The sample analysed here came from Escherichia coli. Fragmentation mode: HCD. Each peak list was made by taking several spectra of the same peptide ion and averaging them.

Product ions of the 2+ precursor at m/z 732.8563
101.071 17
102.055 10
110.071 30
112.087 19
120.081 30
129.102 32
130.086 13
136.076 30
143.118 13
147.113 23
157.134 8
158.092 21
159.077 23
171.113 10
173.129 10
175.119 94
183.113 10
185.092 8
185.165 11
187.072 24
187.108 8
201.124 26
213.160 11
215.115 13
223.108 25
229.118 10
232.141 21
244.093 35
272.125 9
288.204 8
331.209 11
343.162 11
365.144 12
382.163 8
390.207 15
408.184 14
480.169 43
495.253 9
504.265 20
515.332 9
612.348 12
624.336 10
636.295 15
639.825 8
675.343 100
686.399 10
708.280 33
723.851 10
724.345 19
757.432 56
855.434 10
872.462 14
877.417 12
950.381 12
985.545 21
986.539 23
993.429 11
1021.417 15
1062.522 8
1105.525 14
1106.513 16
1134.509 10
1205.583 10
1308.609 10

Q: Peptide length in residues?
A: Number of residues: 15.

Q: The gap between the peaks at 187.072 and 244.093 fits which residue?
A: The match is glycine (G): gap 57.021, residue mass 57.021.

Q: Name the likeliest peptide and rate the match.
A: {"DAGVDIDAGNALVGR, carrying a sodium ion in place of a proton (+21.982 Da) at an undetermined site": 0.99}

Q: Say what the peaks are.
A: 675.343 = y14²⁺, 175.119 = y1, 757.432 = y8, 480.169 = b5, 244.093 = b3, 708.280 = b7, 201.124 = internal ID-CO, 187.072 = b2, 159.077 = a2, 986.539 = y10 isotope, 985.545 = y10, 232.141 = y2, 158.092 = y1-NH3, 724.345 = precursor-NH3²⁺, 112.087 = R-NH3 immonium, 1106.513 = a12, 1021.417 = b11, 1105.525 = y11-NH3, 872.462 = y9, 215.115 = y2-NH3, 950.381 = b10, 365.144 = internal AGVD[+21.9819], 612.348 = y6-NH3, 993.429 = a11, 213.160 = internal LV, 185.165 = internal LV-CO, 331.209 = y3, 343.162 = b4, 686.399 = y7, 723.851 = precursor-H2O²⁺, 1134.509 = b12, 855.434 = y9-NH3, 229.118 = internal ID, 515.332 = y5, 639.825 = y13²⁺

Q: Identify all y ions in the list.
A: y1, y2, y3, y5, y7, y8, y9, y10, y13 and y14.

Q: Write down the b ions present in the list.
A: b2, b3, b4, b5, b7, b10, b11 and b12.